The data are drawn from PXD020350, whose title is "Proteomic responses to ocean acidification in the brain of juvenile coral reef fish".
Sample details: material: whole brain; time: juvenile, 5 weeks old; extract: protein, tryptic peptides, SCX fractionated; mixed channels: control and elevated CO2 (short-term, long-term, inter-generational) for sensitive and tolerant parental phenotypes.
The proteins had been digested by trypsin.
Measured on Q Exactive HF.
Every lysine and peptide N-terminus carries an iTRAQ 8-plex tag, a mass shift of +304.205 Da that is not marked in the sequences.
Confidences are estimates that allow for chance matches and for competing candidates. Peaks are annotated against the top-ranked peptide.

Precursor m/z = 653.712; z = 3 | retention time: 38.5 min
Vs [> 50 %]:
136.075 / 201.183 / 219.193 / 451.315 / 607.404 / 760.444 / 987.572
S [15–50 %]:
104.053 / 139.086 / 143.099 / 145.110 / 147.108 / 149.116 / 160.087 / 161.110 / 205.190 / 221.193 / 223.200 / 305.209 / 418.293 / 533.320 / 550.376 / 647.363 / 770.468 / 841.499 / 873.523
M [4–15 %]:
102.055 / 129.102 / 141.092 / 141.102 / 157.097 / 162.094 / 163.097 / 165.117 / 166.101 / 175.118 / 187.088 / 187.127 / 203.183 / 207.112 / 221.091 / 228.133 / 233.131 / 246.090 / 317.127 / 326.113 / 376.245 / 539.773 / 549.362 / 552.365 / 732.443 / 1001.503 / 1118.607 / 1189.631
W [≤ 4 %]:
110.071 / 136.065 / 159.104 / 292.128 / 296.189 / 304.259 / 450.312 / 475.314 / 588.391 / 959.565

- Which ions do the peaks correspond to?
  {"451.315": "y1+", "136.075": "Y immonium", "760.444": "b4+", "987.572": "b6+", "607.404": "y3+", "647.363": "b3+", "104.053": "M immonium", "550.376": "y2+", "418.293": "b1+", "770.468": "y4+", "305.209": "intact tag", "873.523": "b5+", "533.320": "b2+", "841.499": "y5+", "246.090": "NM internal", "228.133": "NL internal", "129.102": "GV-CO internal", "1118.607": "b7+", "1189.631": "b8+", "221.091": "YG internal", "157.097": "GV internal", "317.127": "NMA internal", "292.128": "AYG internal"}

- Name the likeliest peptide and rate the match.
  LDNLLNMAYGVK
Posterior probability: 99%
Not ruled out: none

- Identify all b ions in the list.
  b1, b2, b3, b4, b5, b6, b7 and b8.